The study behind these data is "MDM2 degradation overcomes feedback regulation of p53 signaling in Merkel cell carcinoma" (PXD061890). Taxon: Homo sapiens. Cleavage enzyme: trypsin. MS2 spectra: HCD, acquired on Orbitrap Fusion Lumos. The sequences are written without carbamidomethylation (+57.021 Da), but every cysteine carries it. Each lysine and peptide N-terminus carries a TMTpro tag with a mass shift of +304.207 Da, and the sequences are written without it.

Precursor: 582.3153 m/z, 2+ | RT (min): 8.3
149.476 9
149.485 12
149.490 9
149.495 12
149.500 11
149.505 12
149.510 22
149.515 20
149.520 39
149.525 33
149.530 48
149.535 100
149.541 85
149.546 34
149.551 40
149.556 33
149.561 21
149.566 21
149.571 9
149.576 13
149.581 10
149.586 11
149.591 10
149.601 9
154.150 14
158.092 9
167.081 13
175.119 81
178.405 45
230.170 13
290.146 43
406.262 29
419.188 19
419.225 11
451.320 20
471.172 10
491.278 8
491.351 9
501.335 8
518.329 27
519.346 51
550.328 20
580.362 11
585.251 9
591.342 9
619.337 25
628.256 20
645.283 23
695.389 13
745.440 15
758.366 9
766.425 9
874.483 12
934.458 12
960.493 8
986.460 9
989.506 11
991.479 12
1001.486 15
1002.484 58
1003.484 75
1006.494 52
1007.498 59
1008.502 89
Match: TLEPEDR
Reliability: 40%
Also possible: TELPEDR, 35%
Measured neutral mass: 1162.616 Da
Peak identities (first sequence): 158.092: y1-NH3, 175.119: y1, 290.146: y2, 406.262: b1, 419.188: y3, 471.172: internal-EPED, 491.351: a2, 501.335: b2-H2O, 519.346: b2, 628.256: y5-NH3, 645.283: y5, 745.440: b4, 758.366: y6, 874.483: b5, 989.506: b6